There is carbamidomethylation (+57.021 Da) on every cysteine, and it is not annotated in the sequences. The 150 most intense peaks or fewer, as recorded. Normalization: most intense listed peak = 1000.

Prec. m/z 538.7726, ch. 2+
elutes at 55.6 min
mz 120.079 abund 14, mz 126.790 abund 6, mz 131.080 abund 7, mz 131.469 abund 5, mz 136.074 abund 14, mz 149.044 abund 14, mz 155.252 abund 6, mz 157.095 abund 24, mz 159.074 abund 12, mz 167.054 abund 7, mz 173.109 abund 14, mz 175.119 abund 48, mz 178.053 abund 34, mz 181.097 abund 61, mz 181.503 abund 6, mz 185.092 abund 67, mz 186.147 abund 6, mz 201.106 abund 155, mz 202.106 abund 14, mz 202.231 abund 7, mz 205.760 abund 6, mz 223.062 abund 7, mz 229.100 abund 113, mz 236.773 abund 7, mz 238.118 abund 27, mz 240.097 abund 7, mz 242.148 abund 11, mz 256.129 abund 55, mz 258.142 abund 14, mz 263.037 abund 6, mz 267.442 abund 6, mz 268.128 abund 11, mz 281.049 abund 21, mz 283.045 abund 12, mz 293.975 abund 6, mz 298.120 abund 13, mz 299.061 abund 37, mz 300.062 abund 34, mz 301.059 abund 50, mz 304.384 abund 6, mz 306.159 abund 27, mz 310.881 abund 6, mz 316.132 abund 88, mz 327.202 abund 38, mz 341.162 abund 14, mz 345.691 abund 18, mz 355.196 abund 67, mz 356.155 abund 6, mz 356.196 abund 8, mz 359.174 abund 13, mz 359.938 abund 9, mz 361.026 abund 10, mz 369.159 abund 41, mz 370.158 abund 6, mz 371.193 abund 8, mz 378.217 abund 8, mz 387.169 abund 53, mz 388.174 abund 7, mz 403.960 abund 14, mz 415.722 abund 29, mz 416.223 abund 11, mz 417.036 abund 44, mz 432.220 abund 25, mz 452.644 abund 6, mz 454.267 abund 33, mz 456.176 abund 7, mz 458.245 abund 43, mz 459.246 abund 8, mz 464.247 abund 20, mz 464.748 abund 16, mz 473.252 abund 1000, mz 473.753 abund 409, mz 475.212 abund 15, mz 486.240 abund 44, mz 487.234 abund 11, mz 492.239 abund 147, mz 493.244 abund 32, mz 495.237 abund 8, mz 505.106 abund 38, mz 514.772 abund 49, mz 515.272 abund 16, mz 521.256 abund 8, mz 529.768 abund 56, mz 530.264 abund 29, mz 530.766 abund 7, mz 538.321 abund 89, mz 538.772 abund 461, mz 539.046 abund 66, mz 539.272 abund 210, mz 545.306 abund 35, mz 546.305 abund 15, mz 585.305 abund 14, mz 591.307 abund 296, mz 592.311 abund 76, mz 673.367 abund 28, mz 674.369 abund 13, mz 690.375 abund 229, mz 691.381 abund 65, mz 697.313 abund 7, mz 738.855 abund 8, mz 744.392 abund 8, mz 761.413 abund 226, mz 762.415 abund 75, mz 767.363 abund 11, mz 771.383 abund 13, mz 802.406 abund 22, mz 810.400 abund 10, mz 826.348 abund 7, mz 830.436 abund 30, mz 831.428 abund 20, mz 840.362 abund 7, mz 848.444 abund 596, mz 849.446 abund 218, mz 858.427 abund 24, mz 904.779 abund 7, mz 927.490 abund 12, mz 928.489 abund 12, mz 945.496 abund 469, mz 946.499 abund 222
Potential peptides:
- MPSAVVWMR | 99%
Molecular formula: C48H77N13O11S2
Calculated mass: 1075.5307 Da
Precursor mass error: -0.0 ppm
Bonds covered: 8 of 8
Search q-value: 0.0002
Source protein: Large ribosomal subunit protein eL19A (rpl1901, P05734)
Taxon: Schizosaccharomyces pombe
Measured neutral mass: 1075.531 Da
Annotation:
- 131.080: int(SA-CO)
- 157.095: int(PS-CO)
- 159.074: int(SA)
- 175.119: y1
- 185.092: int(PS)
- 201.106: a2
- 202.106: a2 M+1
- 229.100: b2
- 238.118: int(PSA-H2O)
- 256.129: int(PSA)
- 258.142: int(SAV)
- 298.120: b3-H2O
- 306.159: y2
- 316.132: b3
- 345.691: y5++
- 355.196: int(PSAV)
- 356.196: int(PSAV) M+1
- 359.174: a4
- 369.159: b4-H2O
- 387.169: b4
- 388.174: b4 M+1
- 415.722: y7-H2O++
- 416.223: y7-H2O++ M+1
- 454.267: int(PSAVV)
- 458.245: a5
- 459.246: a5 M+1
- 464.247: y8-H2O++
- 464.748: y8-H2O++ M+1
- 473.252: y8++
- 473.753: y8++ M+1
- 475.212: y3-NH3
- 486.240: b5
- 492.239: y3
- 493.244: y3 M+1
- 529.768: parent-H2O++
- 530.264: parent-H2O++ M+1
- 530.766: parent-H2O++ M+2
- 538.772: parent++
- 539.272: parent++ M+1
- 585.305: b6
- 591.307: y4
- 592.311: y4 M+1
- 690.375: y5
- 691.381: y5 M+1
- 744.392: y6-NH3
- 761.413: y6
- 762.415: y6 M+1
- 771.383: b7
- 830.436: y7-H2O
- 848.444: y7
- 849.446: y7 M+1
- 927.490: y8-H2O
- 928.489: y8-H2O M+1
- 945.496: y8
- 946.499: y8 M+1

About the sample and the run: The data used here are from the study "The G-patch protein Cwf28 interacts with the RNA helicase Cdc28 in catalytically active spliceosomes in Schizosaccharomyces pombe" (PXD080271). Sample species: Schizosaccharomyces pombe. Proteolytic enzyme: trypsin. The mass spectrometer used was LTQ Orbitrap Elite, with HCD as the fragmentation method.